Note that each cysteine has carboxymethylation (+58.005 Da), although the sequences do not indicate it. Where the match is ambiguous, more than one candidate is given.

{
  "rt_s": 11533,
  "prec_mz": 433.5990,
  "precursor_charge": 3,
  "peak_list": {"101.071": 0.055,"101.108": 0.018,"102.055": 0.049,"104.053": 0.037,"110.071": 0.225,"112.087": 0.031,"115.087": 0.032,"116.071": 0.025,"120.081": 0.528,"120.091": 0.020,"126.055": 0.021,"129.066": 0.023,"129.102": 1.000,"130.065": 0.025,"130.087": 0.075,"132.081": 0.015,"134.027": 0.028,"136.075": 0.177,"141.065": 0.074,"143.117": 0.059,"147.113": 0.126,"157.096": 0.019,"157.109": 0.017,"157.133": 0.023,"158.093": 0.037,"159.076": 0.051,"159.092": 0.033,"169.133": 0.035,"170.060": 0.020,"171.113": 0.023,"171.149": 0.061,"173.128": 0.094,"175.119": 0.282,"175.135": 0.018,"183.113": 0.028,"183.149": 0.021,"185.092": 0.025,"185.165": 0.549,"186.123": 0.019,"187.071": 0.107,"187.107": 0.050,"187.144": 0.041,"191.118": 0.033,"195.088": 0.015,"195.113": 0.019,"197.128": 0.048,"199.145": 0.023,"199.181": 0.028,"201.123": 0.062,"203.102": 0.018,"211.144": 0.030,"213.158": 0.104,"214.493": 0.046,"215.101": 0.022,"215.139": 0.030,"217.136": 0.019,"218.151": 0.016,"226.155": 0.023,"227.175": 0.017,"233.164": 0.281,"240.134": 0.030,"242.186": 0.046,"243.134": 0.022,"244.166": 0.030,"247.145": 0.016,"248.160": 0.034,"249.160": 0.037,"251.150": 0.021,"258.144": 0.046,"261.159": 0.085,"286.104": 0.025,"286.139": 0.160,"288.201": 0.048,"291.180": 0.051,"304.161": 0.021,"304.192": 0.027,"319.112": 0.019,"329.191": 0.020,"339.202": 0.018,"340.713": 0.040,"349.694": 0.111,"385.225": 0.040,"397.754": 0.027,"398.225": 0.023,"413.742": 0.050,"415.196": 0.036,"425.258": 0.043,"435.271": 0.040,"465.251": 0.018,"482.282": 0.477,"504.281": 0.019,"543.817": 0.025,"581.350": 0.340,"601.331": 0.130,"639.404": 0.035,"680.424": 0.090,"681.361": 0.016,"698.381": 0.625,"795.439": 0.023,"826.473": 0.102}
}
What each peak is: K immonium at 101.108, E immonium at 102.055, R-17 immonium at 112.087, F immonium at 120.081, y1-18 at 157.109, y1-17 at 158.093, y1 at 175.119, a2 at 185.165, b2 at 213.158, y2 at 304.161, y6(2+) at 349.694, y7(2+) at 413.742, y4 at 504.281, y9(2+) at 543.817, y5 at 601.331, y6-17 at 681.361, y6 at 698.381, y7 at 826.473
Candidates, best first:
  VIFIKPPSIER | confident
Mods: none
Formula: C62H103N15O15
Mass error: -0.5 ppm
Explained intensity: 33%
Cleavages seen: 7 of 10
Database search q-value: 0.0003
Neutral mass: 1297.775 Da
Order not fixed by the main ion series: V1-I2, F3-I4, S8-I9

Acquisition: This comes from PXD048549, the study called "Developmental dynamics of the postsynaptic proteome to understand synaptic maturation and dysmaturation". Species in the dataset: Callithrix jacchus and Mus musculus. Conditions of this sample: health: normal; time: adult; extract: postsynaptic density fraction. The enzyme used for digestion was trypsin. The peptide ions were fragmented by HCD; the mass spectrometer was Q Exactive HF-X.